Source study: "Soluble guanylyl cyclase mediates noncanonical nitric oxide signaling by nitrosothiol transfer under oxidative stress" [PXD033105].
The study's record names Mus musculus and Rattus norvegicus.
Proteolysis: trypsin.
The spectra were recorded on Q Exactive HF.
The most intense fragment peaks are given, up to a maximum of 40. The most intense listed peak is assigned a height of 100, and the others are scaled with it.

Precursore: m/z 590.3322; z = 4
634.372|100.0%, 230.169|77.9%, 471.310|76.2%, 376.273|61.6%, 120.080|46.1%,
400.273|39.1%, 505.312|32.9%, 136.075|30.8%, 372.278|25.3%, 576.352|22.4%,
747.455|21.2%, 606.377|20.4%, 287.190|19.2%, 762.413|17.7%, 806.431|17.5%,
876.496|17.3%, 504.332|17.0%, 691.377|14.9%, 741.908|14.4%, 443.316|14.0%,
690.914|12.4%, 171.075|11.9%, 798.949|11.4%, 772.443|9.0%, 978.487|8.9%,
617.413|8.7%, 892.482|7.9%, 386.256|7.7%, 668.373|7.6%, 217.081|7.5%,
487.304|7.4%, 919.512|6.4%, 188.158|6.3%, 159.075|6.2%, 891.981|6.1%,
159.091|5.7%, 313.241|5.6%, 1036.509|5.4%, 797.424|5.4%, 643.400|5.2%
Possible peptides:
* (+229.16)-GIAYIEFK(+229.16)SEADAEK(+229.16) 99%
Formula: C99[13C]12H175N20[15N]3O32 | Calculated monoisotopic mass: 2357.3087 Da | Mass error: -3.8 ppm | Matched intensity: 89% | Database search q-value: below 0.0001
Peaks accounted for:
  634.372 b4
  230.169 tag ion
  471.310 b3
  376.273 y1
  120.080 F immonium
  400.273 b2
  505.312 y2
  136.075 Y immonium
  372.278 a2
  576.352 y3
  747.455 b5
  606.377 a4
  287.190 b1
  762.413 y5
  806.431 y10(2+)
  876.496 b6
  691.377 y4
  741.908 y9(2+)
  443.316 a3
  690.914 b8(2+)
  798.949 b10(2+)
  978.487 y7
  892.482 b12(2+) 13C
  668.373 y8(2+)
  217.081 int. SE
  487.304 y2-H2O
  891.981 b12(2+)
  797.424 y10-H2O(2+)